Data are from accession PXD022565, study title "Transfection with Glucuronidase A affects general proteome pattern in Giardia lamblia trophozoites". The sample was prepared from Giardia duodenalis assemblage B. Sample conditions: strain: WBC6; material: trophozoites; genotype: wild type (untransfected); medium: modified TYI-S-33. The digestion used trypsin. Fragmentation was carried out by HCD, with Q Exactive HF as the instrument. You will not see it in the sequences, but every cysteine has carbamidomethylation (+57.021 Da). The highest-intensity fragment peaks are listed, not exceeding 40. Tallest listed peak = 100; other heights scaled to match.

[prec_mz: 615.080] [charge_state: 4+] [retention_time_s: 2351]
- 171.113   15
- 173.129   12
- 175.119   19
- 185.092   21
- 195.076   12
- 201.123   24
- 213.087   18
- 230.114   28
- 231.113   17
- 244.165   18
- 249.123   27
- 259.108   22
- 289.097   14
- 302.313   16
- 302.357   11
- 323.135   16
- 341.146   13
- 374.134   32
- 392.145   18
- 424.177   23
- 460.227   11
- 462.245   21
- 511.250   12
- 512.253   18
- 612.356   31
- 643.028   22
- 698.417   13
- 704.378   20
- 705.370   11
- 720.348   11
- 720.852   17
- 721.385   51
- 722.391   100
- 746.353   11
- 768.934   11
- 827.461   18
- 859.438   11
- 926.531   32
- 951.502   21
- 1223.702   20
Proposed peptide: ETQTAPGHVAIEPTVVEHISTLK (probable, 90%)
Modifications: none; Explained intensity: 24%; Cleavages seen: 6 of 22; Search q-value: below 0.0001
Marked peaks: 213.087 b2-H2O, 341.146 b3-H2O, 462.245 int(PGHVA), 612.356 y11 2+, 643.028 y18 3+, 698.417 y6, 768.934 y14 2+, 827.461 y7, 926.531 y8, 1223.702 y11